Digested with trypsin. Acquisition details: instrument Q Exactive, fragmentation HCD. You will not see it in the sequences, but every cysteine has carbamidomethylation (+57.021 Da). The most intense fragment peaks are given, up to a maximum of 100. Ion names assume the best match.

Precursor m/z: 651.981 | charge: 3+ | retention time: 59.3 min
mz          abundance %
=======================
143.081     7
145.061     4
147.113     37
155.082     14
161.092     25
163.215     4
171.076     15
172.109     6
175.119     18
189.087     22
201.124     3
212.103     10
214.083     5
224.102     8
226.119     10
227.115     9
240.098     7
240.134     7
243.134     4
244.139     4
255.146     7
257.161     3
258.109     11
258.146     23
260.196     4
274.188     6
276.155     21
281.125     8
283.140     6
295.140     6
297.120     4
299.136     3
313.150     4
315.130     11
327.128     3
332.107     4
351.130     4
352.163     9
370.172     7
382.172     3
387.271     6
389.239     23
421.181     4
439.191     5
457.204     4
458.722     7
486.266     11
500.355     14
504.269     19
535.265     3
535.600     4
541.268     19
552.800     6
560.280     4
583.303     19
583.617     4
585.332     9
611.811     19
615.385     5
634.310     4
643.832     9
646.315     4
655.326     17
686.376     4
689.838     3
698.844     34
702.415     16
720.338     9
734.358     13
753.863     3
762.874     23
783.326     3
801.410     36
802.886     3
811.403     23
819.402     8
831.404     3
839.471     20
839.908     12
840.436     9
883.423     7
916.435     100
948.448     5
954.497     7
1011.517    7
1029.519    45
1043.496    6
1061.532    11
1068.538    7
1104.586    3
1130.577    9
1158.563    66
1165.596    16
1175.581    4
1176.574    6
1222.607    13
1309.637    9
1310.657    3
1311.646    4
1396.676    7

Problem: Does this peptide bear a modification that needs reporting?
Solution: None.

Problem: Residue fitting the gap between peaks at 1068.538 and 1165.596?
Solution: That is a gap of 97.058, so it matches proline (P) (residue mass 97.053).

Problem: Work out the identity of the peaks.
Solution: 161.092 is a2, 171.076 is b2-H2O, 175.119 is y1, 189.087 is b2, 212.103 is internal GPG, 226.119 is internal PGA, 257.161 is y2-NH3, 258.109 is b3-H2O, 274.188 is y2, 283.140 is internal GPGA, 299.136 is internal SGPG, 313.150 is internal PGAS, 315.130 is b4-H2O, 327.128 is internal PGGD, 387.271 is y3, 457.204 is internal PGASSG, 500.355 is y4, 560.280 is y18+++, 583.303 is y11++, 611.811 is y12++, 615.385 is y5, 646.315 is p-NH3+++, 655.326 is y13++, 689.838 is y14-H2O++, 698.844 is y14++, 702.415 is y6, 734.358 is y15++, 753.863 is y16-H2O++, 762.874 is y16++, 802.886 is y17-NH3++, 811.403 is y17++, 831.404 is y18-NH3++, 839.471 is y7, 839.908 is y18++, 883.423 is y19++, 954.497 is y8, 1011.517 is y9, 1068.538 is y10, 1165.596 is y11, 1222.607 is y12, 1309.637 is y13, 1396.676 is y14

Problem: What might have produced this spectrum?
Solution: {"TSSGPGASSGPGGDHSDLIVR": "99%"}
Apparently also in the isolation window: SRLEVTDDLEK (2+), giving 147.113 is y1, 244.139 is b2, 276.155 is y2, 389.239 is y3, 486.266 is b4, 504.269 is y4, 585.332 is b5, 720.338 is y6, 801.410 is b7, 916.435 is b8, 948.448 is y8, 1029.519 is b9, 1061.532 is y9, 1158.563 is b10